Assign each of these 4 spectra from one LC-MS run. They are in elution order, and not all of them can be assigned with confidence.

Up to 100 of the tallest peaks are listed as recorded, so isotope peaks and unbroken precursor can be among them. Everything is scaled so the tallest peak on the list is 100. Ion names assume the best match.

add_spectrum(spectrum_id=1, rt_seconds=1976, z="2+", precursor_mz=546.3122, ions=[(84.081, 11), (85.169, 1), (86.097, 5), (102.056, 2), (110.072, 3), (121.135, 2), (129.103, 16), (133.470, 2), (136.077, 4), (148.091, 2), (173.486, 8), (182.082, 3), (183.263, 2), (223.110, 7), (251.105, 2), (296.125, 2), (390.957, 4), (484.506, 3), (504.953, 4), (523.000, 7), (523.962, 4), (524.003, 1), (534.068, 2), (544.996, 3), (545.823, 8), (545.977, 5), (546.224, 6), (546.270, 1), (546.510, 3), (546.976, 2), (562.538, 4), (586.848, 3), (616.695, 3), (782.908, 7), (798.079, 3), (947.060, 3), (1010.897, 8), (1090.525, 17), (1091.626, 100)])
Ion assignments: no assignments
Peptide: unassigned

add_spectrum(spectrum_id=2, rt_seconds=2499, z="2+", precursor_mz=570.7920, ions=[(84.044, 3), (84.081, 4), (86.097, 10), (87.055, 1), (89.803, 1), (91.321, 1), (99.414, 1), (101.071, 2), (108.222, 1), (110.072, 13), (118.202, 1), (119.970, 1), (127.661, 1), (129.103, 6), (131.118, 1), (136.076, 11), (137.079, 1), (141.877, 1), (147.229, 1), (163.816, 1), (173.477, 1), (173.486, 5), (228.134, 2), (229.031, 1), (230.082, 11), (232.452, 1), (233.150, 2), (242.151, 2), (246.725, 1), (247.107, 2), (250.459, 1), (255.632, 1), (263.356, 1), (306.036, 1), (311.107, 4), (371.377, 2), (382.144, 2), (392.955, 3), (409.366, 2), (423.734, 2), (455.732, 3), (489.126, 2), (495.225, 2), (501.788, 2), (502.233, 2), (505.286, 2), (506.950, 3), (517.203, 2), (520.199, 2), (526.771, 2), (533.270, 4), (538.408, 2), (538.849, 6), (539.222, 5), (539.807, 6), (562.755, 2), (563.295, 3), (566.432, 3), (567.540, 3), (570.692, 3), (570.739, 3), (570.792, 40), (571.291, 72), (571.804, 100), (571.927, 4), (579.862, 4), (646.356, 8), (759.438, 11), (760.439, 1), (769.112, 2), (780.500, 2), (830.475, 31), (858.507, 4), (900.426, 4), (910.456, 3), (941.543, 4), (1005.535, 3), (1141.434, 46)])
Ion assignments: y5 (533.270); y6 (646.356); y7 (759.438); y8 (830.475); b2 (311.107); b3 (382.144); b4 (495.225); b2-CH4SO (247.107); p^2 (570.792); E-H2O immonium (84.044); L/I immonium (86.097); Y immonium (136.076); Y immonium isotope (137.079); y7 isotope (760.439)
Peptide: YM(+15.99)ALIERGTA (confidence 0.85)

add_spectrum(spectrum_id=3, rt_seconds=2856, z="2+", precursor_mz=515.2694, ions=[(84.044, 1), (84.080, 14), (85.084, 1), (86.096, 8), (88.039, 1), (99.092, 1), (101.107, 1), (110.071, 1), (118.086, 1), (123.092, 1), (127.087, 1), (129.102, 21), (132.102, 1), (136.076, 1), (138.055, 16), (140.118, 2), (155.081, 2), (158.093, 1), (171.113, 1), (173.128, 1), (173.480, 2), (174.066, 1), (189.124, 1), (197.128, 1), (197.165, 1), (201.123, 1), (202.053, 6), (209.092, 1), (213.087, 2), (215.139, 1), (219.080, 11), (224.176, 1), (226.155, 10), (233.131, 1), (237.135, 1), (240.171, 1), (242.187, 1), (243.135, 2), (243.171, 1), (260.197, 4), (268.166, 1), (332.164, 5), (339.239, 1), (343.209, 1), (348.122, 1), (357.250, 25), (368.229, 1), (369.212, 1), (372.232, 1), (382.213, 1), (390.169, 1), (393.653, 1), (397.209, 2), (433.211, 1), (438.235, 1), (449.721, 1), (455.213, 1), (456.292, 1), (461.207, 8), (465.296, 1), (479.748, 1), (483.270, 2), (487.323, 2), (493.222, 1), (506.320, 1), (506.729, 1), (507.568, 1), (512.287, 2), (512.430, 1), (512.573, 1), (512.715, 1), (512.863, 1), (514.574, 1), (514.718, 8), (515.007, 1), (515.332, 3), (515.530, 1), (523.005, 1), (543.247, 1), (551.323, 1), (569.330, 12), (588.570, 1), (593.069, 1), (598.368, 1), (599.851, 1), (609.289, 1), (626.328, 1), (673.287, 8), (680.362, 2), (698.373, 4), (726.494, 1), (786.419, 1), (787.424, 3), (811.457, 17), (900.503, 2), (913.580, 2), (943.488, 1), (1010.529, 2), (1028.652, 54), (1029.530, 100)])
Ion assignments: y3 (357.250); y5 (569.330); y6 (698.373); y7 (811.457); b2 (219.080); b3 (332.164); b4 (461.207); b6 (673.287); y3-H2O (339.239); y5-H2O (551.323); y6-H2O (680.362); a4 (433.211); p (1029.530); internal LEDP (455.213); E-H2O immonium (84.044); K-NH3 immonium (84.080); L/I immonium (86.096); D immonium (88.039); K immonium (101.107); K-NH3 immonium isotope (85.084)
Peptide: SMLEDPKLP (confidence 0.85)

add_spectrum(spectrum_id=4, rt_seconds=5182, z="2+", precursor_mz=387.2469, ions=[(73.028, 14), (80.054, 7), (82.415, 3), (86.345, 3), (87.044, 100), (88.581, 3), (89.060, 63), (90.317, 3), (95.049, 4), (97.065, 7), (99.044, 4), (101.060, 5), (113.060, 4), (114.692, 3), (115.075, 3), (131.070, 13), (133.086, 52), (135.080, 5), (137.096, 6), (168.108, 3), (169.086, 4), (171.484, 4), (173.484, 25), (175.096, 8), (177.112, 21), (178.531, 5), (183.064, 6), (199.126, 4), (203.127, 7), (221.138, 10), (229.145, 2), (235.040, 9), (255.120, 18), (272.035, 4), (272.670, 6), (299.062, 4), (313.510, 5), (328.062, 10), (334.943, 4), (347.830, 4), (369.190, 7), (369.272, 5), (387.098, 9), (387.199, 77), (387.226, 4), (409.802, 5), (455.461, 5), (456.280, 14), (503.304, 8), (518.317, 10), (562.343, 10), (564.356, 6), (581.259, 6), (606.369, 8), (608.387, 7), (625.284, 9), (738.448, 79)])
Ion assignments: no assignments
Peptide: none found

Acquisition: Sample species: Homo sapiens. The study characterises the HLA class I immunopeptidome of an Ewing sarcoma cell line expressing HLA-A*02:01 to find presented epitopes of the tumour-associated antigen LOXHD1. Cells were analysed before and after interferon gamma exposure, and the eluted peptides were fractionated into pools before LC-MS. Experimental condition: run type: fraction series; strain: SK-N-MC expressing HLA-A*02:01; material: cells; health: Ewing sarcoma; treatment: untreated; extract: HLA class I peptides (bb7.2 immunoprecipitation); fraction: 9. Note that the peptides were measured with no protease digestion. The data come from Orbitrap Fusion.